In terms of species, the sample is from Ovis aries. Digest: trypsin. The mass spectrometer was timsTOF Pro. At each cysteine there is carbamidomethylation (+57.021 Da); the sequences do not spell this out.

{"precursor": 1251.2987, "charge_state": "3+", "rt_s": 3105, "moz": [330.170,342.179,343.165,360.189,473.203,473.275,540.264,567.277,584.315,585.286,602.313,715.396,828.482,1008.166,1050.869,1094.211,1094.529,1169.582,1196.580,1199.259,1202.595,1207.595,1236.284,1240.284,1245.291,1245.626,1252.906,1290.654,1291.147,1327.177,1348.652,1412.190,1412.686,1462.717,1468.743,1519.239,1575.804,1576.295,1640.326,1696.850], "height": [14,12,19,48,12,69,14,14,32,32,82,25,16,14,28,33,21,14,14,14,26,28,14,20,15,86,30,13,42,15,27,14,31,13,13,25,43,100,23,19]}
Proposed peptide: TIDDLEETLASAKEENVEIHQTLDQTLLELNNL (confidence 0.90)
Modifications: none
Molecular formula: C160H263N41O62
Precursor mass error: +1.5 ppm
Share of listed intensity explained: 68%
Backbone bonds with an ion: 9 of 32
Protein's organism: Ovis aries
Measured neutral mass: 3750.874 Da
Order taken from the database: T1-D3, D4-E7, T8-L23, D24-Q25, N31-L33
Peak annotations: 330.170 b3, 342.179 y3-H2O, 343.165 y3-NH3, 360.189 y3, 473.275 y4, 540.264 b5-H2O, 584.315 y5-H2O, 585.286 y5-NH3, 602.313 y5, 715.396 y6, 828.482 y7, 1245.291 precursor-H2O³⁺, 1245.626 precursor-NH3³⁺, 1290.654 b23²⁺, 1412.190 b25²⁺, 1412.686 b25²⁺ isotope, 1462.717 b26²⁺, 1468.743 y26²⁺, 1519.239 b27²⁺, 1575.804 b28²⁺, 1576.295 b28²⁺ isotope, 1640.326 b29²⁺, 1696.850 b30²⁺